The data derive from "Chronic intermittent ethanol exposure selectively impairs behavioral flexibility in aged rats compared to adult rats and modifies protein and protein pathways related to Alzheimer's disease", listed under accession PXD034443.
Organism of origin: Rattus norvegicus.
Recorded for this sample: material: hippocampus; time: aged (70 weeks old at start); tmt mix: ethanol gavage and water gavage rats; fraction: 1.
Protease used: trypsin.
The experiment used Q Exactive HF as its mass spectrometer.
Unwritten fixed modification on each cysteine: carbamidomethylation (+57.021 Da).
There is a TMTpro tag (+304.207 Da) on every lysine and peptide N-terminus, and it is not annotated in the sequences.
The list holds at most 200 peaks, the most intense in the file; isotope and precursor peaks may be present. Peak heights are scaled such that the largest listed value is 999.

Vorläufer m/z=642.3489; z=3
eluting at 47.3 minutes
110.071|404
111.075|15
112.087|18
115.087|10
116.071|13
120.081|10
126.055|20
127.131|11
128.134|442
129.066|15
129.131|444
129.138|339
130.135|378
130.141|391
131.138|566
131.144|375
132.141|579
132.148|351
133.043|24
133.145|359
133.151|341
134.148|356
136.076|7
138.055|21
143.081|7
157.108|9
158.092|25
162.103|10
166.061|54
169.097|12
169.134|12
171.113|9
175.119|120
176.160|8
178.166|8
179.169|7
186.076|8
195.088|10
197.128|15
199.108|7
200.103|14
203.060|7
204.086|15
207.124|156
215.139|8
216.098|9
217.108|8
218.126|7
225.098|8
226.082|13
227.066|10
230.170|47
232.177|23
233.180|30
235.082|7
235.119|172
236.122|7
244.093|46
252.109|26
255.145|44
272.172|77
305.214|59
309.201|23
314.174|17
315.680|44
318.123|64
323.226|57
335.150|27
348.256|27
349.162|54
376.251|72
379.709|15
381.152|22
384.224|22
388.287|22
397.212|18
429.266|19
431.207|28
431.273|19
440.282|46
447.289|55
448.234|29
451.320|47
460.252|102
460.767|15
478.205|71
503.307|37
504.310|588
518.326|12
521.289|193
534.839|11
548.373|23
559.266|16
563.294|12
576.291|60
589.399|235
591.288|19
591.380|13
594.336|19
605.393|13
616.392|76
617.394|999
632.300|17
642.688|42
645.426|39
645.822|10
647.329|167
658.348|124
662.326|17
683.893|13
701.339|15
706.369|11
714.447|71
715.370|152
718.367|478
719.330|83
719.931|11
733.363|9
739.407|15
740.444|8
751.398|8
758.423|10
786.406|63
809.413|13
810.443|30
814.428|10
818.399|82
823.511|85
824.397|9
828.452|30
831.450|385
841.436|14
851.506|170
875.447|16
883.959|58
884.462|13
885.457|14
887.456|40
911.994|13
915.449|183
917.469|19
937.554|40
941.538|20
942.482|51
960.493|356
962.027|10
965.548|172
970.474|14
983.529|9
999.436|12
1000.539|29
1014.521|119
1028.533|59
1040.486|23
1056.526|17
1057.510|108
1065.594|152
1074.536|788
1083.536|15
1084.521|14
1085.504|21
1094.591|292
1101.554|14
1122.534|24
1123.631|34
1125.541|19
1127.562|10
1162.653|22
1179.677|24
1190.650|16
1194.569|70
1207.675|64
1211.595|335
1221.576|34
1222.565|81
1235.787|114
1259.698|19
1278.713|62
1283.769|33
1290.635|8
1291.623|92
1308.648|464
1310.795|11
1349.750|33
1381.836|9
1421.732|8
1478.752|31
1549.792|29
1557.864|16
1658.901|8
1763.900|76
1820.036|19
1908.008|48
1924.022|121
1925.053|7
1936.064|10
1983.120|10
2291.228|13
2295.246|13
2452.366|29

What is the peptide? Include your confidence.
1. AAGLPHNEIAAQICR [99%]

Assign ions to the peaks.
{"110.071": "imm(H)", "111.075": "imm(H) isotope", "112.087": "imm(R-17)", "115.087": "internal-AA-28", "127.131": "reporter", "128.134": "reporter", "129.066": "internal-AG", "129.131": "reporter", "129.138": "reporter", "130.135": "reporter", "130.141": "reporter", "131.138": "reporter", "131.144": "reporter", "132.141": "reporter", "132.148": "reporter", "133.043": "imm(C(cam))", "133.145": "reporter", "133.151": "reporter", "134.148": "reporter", "143.081": "internal-AA", "157.108": "y1-18", "158.092": "y1-17", "171.113": "internal-GL", "175.119": "y1", "200.103": "internal-AQ", "207.124": "internal-PH-28", "216.098": "internal-NE-28", "226.082": "internal-NE-18", "235.119": "internal-PH", "236.122": "internal-PH isotope", "244.093": "internal-NE", "252.109": "internal-HN", "305.214": "whole tag", "318.123": "y2-17", "335.150": "y2", "348.256": "a1", "349.162": "internal-PHN", "376.251": "b1", "381.152": "internal-HNE", "384.224": "internal-IAAQ", "431.207": "y3-17", "447.289": "b2", "448.234": "y3", "478.205": "internal-PHNE", "504.310": "b3", "559.266": "y4-17", "576.291": "y4", "589.399": "a4", "591.288": "internal-PHNEI", "617.394": "b4", "645.822": "y11-18^2", "647.329": "y5", "662.326": "internal-PHNEIA", "701.339": "y6-17", "714.447": "b5", "718.367": "y6", "739.407": "b12^2", "814.428": "y7-17", "823.511": "a6", "831.450": "y7", "851.506": "b6", "937.554": "a7", "942.482": "y8-18", "960.493": "y8", "965.548": "b7", "1056.526": "y9-18", "1057.510": "y9-17", "1074.536": "y9", "1094.591": "b8", "1179.677": "a9", "1190.650": "b9-17", "1194.569": "y10-17", "1207.675": "b9", "1211.595": "y10", "1278.713": "b10", "1290.635": "y11-18", "1291.623": "y11-17", "1308.648": "y11", "1349.750": "b11", "1421.732": "y12", "1478.752": "y13", "1549.792": "y14"}